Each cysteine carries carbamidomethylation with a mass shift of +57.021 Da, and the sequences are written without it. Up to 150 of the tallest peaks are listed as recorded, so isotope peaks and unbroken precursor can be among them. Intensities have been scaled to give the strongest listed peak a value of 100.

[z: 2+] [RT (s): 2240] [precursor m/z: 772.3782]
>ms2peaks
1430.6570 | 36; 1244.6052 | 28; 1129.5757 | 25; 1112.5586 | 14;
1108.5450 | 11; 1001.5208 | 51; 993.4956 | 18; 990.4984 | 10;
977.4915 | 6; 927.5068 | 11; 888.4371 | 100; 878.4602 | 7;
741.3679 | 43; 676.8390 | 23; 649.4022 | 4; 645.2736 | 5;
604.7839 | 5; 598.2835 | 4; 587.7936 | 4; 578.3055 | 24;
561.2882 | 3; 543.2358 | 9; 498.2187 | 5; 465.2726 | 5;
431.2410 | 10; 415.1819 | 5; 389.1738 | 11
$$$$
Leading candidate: IGEDQLFYFQQR, 0.95
Mods: none
Chemical formula: C71H102N18O21
Calculated monoisotopic mass: 1542.7467 Da
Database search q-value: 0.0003
Measured neutral mass: 1542.742 Da
Stretches of unproven order: G2-E3, Q10-R12
Fragment annotation:
mz,ion
415.1819,b4
431.2410,y3
543.2358,b5
578.3055,y4
741.3679,y5
888.4371,y6
1001.5208,y7
1112.5586,y8-17
1129.5757,y8
1244.6052,y9
1430.6570,y11

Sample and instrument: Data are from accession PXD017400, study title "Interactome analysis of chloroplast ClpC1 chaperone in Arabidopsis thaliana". Derived from Arabidopsis thaliana. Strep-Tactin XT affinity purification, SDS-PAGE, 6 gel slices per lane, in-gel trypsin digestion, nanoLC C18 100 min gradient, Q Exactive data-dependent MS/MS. The sample: material: rosette leaf, StrepTactin affinity eluate. Cleavage enzyme: trypsin. Which instrument? Q Exactive.